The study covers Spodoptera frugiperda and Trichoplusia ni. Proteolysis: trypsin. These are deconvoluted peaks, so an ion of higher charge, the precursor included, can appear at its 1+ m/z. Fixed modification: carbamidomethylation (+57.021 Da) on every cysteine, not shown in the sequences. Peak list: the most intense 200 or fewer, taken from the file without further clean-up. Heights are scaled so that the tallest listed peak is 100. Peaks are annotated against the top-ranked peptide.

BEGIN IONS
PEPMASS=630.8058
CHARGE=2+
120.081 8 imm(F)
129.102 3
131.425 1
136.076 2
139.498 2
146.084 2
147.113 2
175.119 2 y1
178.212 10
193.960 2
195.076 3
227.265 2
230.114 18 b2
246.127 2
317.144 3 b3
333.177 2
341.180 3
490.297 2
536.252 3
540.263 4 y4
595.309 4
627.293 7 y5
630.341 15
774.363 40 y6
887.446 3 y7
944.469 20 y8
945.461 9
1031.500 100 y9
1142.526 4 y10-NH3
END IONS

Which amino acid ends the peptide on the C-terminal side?
R = arginine.

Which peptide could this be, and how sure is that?
TQSGIFSFMSR (99%)

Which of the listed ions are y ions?
y1, y4, y5, y6, y7, y8 and y9.

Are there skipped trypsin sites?
None.